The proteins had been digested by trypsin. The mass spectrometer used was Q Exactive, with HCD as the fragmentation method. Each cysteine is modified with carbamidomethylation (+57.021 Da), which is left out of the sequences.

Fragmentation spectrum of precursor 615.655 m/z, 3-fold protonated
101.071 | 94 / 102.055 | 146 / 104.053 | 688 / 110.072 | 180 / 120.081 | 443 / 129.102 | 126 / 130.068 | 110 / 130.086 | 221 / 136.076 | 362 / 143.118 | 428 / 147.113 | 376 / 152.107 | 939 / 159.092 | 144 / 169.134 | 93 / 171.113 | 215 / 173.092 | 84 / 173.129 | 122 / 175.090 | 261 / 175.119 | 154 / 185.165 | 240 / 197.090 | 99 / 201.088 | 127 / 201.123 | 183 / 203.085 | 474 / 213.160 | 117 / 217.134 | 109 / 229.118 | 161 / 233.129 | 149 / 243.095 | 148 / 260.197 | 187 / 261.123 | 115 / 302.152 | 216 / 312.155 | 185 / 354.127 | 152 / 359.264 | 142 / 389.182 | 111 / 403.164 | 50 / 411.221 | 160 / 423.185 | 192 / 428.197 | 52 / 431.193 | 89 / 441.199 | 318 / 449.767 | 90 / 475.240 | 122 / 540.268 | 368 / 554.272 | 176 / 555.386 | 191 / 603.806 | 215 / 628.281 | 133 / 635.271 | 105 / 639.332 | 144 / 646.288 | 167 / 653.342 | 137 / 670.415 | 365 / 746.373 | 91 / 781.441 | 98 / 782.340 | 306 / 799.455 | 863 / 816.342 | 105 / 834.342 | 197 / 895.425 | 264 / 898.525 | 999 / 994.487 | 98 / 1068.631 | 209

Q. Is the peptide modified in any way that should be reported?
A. Yes, record crotonylation on K14.

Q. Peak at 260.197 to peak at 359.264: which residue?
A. gap=99.067; residue=valine (V); residue mass=99.068

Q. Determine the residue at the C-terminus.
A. Lysine [K].

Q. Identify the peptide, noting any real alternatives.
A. MAVAESGMGIVEDK(cr)VIK
Match confidence: 99%
Other candidates: n/a

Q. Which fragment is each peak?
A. imm E at 102.055 | imm M at 104.053 | y(1)-H2O at 129.102 | y(1)-NH3 at 130.086 | int AV-CO at 143.118 | y(1) at 147.113 | int AV at 171.113 | int AE-CO at 173.092 | a(2) at 175.090 | int IV-CO at 185.165 | int AE at 201.088 | int VE-CO at 201.123 | b(2) at 203.085 | int IV at 213.160 | int VE at 229.118 | y(2) at 260.197 | b(3) at 302.152 | int DK(cr) at 312.155 | y(3) at 359.264 | int DK(cr)V at 411.221 | int EDK(cr)-H2O at 423.185 | int EDK(cr) at 441.199 | y(7)(2+) at 449.767 | int VEDK(cr) at 540.268 | y(4) at 555.386 | b(7)-H2O at 628.281 | b(7) at 646.288 | y(5) at 670.415 | y(6)-H2O at 781.441 | y(6) at 799.455 | b(9)-H2O at 816.342 | b(9) at 834.342 | y(7) at 898.525 | y(9) at 1068.631

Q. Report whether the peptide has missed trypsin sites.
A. There are none.

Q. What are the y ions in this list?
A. y1, y2, y3, y4, y5, y6, y7 and y9.

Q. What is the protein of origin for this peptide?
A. Bifunctional aldehyde-alcohol dehydrogenase AdhE (adhE, P0A9Q8), residues 52 to 68.